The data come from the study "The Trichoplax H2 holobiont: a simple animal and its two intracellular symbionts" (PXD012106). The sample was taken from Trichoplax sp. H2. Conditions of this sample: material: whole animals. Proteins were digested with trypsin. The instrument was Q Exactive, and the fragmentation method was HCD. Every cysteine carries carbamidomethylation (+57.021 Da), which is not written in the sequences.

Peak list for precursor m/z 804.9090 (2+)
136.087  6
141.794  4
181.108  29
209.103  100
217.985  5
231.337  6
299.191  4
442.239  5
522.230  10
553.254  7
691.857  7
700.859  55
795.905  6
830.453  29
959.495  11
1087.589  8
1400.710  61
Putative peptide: HAPTDKEPNPALYR
Match confidence: 90%
Not ruled out: n/a
Chemical formula: C71H109N21O22
Monoisotopic mass: 1607.8056 Da
Mass error: -1.3 ppm
Share of listed intensity explained: 89%
Cleavages seen: 4 of 13
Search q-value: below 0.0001
Source protein: 60S ribosomal protein L18a (TRIADDRAFT_63193, B3RIM5)
Neutral mass: 1607.803 Da
Identified fragments:
| m/z | ion |
|---|---|
| 181.108 | a2 |
| 209.103 | b2 |
| 522.230 | b5 |
| 691.857 | y12-H2O^2+ |
| 700.859 | y12^2+ |
| 795.905 | p-H2O^2+ |
| 830.453 | y7 |
| 959.495 | y8 |
| 1087.589 | y9 |
| 1400.710 | y12 |